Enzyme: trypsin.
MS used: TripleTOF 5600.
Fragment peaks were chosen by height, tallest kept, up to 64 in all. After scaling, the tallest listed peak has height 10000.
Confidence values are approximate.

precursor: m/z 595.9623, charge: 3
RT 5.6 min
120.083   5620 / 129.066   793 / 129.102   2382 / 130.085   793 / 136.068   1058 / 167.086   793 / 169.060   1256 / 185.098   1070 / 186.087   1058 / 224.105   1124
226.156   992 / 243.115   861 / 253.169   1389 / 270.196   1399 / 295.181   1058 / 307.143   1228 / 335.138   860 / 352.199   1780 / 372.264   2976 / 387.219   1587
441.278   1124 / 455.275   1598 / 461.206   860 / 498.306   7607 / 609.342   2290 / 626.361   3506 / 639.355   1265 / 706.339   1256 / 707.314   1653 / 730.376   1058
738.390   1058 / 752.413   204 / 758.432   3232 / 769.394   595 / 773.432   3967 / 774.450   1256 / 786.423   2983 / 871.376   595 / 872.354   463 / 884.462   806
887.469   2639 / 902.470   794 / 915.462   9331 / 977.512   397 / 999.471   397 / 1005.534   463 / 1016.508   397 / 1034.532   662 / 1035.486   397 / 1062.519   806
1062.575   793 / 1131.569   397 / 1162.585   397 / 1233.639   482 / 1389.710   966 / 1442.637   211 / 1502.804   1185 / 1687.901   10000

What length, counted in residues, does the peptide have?
15 amino acid residues.

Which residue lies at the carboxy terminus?
K = lysine.

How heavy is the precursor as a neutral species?
1784.865 Da, where the mass equals 3 times (m/z − 1.00728).

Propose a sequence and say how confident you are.
1) GQIRPSFEFQGS(+79.97)PKK, 0.99

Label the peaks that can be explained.
120.083 = imm(F); 129.102 = y1-H2O; 130.085 = y1-NH3; 169.060 = b2-NH3; 186.087 = b2; 226.156 = int(PK); 372.264 = y3; 387.219 = y7-H3PO4^2; 441.278 = y4-H3PO4; 455.275 = b4; 498.306 = y5-H3PO4; 626.361 = y6-H3PO4; 639.355 = b6; 706.339 = y6-H2O; 707.314 = y6-NH3; 758.432 = a7; 769.394 = b7-NH3; 773.432 = y7-H3PO4; 786.423 = b7; 887.469 = a8; 902.470 = y8-H3PO4; 915.462 = b8; 1034.532 = a9; 1062.519 = b9; 1233.639 = y11-H3PO4; 1389.710 = y12-H3PO4; 1502.804 = y13-H3PO4

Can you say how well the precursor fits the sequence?
The error is +2.2 ppm, given a calculated m/z of 595.9610.